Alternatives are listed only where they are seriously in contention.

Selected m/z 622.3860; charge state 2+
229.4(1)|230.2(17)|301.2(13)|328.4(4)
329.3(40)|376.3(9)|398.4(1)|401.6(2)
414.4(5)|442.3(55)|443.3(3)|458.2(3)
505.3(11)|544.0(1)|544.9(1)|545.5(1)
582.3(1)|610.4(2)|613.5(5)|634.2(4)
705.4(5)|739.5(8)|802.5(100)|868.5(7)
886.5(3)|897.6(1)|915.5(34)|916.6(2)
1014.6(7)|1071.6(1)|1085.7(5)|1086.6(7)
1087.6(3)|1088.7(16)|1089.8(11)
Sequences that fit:
  [TMT6plex]-VLPAEEK[TMT6plex], very strong
Modifications: a TMT 6/10/11-plex tag on the N-terminus and a TMT 6/10/11-plex tag on K7
Calculated mass: 1242.7589 Da
Explained intensity: 78%
Bond coverage: 6 of 6
Protein match: Thioredoxin reductase (PAPYR_1168, A0ABQ8US97)
Protein's organism: Paratrimastix pyriformis
Observed mass: 1242.757 Da
Residues the ladder does not order: none
Peaks accounted for: y5 = 802.5, b2 = 442.3, b1 = 329.3, y6 = 915.5, a1 = 301.2, y2 = 505.3, y1 = 376.3, b5 = 739.5, b6 = 868.5, a2 = 414.4, precursor-H2O++ = 613.5, y4 = 705.4, b2 isotope = 443.3, y6++ = 458.2, y6 isotope = 916.6, b4 = 610.4, y6-H2O = 897.6

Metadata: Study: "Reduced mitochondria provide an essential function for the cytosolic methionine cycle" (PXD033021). The sample analysed here came from Paratrimastix pyriformis. Sample details: material: cells; tmt channels: differential centrifugation subcellular fractions (LOPIT). The digest was prepared with trypsin. Mass spectrometer Orbitrap Fusion, fragmentation CID. MS2 resolution: low (0.5 m/z tolerance).